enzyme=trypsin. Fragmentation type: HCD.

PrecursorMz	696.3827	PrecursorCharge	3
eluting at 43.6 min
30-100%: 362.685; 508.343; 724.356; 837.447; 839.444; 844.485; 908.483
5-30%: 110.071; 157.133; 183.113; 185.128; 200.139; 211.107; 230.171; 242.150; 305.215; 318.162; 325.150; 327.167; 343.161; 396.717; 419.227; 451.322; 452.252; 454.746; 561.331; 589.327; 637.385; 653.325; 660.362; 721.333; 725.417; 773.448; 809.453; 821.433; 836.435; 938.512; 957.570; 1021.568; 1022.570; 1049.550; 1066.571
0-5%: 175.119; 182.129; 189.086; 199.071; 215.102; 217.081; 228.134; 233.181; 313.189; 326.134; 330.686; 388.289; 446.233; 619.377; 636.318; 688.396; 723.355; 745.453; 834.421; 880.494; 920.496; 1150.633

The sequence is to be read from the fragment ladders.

Neutral mass 2086.126 Da (precursor m/z 696.3827, 3+).

From a start of water plus a proton (19.018), the y ions read from the C-terminal end:
y1 451.322: +432.304 = K(+304.21)
y2 508.343: +57.021 = G
y3 637.385: +129.042 = E
y5 839.444: +202.059 = a gap that fits A + M, or D + S (order open)
y6 938.512: +99.068 = V
y7 1066.571: +128.059 = Q
MH+ minus the last y ion: 1020.56 = a gap that this step does not resolve

b series from the N-terminal end, starting value H+ (1.007):
b1 452.252: +451.245 = M(+15.99) with the terminal +304.21
b3 653.325: +201.073 = a gap that fits N + S (order open)
b4 724.356: +71.031 = A
b5 837.447: +113.091 = L/I
b6 908.483: +71.036 = A
b7 1021.568: +113.085 = L/I

Sequence with mass gaps: [+304.2071]-M[+15.9949][201.073 Da]ALALQV[202.059 Da]EGK[+304.2071]. L = Leu or Ile.

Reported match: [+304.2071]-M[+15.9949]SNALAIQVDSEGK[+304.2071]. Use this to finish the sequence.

201.073: SN, 201.075 by calculation
202.059: DS, 202.059 by calculation
The peptide's calculated mass is 2086.123 Da.

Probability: 0.99
Peak labels:
* 157.13 = int. AL-CO
* 185.13 = int. AL
* 189.09 = int. SE-CO
* 199.07 = int. SE-H2O
* 200.14 = int. QV-CO
* 215.10 = int. VD
* 217.08 = int. SE
* 228.13 = int. QV
* 242.15 = int. IQ
* 305.22 = cleaved tag
* 313.19 = int. AIQ
* 343.16 = int. QVD
* 451.32 = y1
* 452.25 = b1
* 508.34 = y2
* 589.33 = b3-CH4SO
* 619.38 = y3-H2O
* 637.39 = y3
* 653.33 = b3
* 660.36 = b4-CH4SO
* 724.36 = b4
* 773.45 = b5-CH4SO
* 809.45 = a5
* 821.43 = y5-H2O
* 837.45 = b5
* 839.44 = y5
* 844.49 = b6-CH4SO
* 880.49 = a6
* 908.48 = b6
* 920.50 = y6-H2O
* 938.51 = y6
* 957.57 = b7-CH4SO
* 1021.57 = b7
* 1022.57 = b7 isotope
* 1049.55 = y7-NH3
* 1066.57 = y7